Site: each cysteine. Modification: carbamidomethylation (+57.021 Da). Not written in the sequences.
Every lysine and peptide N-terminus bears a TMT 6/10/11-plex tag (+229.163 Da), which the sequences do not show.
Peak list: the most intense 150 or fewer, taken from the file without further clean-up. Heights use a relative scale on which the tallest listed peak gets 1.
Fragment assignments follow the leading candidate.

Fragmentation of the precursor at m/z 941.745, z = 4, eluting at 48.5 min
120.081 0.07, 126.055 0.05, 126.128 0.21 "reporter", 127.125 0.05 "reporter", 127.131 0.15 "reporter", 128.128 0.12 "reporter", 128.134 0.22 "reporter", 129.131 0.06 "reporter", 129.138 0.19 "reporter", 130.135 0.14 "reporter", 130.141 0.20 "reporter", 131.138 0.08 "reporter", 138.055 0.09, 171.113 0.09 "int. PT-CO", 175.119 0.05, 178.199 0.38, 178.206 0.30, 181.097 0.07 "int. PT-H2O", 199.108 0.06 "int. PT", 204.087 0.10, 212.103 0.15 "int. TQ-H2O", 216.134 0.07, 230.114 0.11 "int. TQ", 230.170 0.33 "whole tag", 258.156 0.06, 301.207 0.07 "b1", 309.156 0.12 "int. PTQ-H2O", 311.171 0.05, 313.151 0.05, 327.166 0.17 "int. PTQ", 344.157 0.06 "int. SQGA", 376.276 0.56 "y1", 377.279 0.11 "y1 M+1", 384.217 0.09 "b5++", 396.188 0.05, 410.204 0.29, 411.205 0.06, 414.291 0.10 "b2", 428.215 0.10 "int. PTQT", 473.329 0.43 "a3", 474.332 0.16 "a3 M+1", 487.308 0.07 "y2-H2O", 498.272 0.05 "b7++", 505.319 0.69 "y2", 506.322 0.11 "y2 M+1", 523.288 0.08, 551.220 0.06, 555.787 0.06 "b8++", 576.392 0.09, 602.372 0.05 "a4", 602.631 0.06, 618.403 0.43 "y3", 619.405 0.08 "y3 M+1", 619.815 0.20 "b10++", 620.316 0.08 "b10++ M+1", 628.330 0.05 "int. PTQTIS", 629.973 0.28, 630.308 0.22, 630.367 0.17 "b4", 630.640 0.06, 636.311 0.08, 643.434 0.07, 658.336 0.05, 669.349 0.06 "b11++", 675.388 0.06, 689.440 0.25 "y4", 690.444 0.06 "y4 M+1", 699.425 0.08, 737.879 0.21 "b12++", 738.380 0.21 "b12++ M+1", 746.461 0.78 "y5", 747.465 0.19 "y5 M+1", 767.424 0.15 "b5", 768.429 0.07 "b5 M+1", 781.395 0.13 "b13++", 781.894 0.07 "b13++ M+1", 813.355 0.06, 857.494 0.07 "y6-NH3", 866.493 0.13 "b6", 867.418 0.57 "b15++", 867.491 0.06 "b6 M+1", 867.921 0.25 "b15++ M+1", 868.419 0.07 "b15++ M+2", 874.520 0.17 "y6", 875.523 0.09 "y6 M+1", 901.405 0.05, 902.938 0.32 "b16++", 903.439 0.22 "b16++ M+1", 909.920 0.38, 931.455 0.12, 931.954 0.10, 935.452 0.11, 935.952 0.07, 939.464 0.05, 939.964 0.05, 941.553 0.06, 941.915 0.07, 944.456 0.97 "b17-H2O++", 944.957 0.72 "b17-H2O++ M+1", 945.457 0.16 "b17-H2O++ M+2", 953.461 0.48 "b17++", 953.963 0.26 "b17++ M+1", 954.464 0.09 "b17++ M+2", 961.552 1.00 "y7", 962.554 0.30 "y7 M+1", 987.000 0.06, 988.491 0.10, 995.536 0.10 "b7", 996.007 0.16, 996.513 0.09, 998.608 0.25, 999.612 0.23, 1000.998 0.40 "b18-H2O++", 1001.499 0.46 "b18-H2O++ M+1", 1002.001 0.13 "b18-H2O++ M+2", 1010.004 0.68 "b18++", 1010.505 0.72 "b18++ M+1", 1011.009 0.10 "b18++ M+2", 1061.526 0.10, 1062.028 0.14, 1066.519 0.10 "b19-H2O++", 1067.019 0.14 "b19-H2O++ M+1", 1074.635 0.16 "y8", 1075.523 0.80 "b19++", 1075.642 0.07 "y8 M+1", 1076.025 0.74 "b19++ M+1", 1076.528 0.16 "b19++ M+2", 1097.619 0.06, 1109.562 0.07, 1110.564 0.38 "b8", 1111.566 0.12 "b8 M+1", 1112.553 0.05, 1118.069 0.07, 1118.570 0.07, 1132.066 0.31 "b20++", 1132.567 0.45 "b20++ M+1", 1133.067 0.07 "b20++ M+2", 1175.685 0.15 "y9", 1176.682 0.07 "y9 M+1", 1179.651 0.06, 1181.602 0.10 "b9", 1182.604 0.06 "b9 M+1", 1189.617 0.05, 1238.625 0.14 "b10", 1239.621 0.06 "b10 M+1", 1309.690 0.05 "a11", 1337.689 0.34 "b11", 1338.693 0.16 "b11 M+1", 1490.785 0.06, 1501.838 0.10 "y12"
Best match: AISEHVEDAGVHSGDATLMLPTQTISQGAIEK
Confidence: 0.99
Other candidates: none found
Modified residues: only the fixed ones
Formula: C156[13C]8H269N41[15N]2O55S
Bond coverage: 27 of 31
Protein: Carbamoyl-phosphate synthase [ammonia], mitochondrial (Cps1, Q8C196)
Position in protein: 1191-1222
Taxon: Mus musculus
Precursor neutral mass: 3762.951 Da
Specificity: one end was not made by the enzyme

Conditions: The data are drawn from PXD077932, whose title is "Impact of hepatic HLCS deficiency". The biological source of the sample is Mus musculus. Experimental condition: run type: fraction series; material: liver; genotype: Hlcs floxed; time: 24 h fasted; tmt mix: eGFP-injected control and iCre-injected Hlcs liver knockout; fraction: 1. Cleavage enzyme: trypsin. Run on Orbitrap Fusion Lumos, fragmented with HCD.